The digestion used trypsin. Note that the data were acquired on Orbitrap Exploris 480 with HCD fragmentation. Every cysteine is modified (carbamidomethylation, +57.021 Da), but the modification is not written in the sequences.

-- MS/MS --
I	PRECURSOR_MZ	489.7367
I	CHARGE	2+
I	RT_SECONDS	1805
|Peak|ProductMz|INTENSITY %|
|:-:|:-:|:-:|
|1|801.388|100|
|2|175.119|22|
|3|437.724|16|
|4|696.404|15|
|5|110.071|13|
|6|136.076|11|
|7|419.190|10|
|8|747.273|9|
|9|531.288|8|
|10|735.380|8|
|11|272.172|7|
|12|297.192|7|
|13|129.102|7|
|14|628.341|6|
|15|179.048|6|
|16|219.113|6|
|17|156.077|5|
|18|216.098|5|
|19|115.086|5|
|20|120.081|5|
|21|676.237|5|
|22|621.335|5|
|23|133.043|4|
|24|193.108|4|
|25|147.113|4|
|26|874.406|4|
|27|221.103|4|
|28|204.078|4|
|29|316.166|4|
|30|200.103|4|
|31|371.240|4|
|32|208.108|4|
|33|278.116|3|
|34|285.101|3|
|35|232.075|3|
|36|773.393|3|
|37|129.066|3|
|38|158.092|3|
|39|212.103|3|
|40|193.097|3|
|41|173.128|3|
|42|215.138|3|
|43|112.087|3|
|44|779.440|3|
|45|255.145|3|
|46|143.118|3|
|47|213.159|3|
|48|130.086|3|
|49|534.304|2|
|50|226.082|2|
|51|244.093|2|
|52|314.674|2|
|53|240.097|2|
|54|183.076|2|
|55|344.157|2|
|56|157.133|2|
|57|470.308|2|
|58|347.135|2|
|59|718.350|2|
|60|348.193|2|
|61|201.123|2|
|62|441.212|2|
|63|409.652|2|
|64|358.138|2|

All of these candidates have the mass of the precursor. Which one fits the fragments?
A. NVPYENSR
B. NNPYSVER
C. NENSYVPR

Choose C, NENSYVPR. b and y ions matched: 1 for A, 1 for B and 8 for C.

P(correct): 0.99
Interpreted peaks: 112.087 immonium R-NH3 | 136.076 immonium Y | 158.092 y1-NH3 | 175.119 y1 | 216.098 a2 | 226.082 b2-H2O | 244.093 b2 | 255.145 y2-NH3 | 272.172 y2 | 358.138 b3 | 371.240 y3 | 534.304 y4 | 621.335 y5 | 718.350 y6-NH3 | 735.380 y6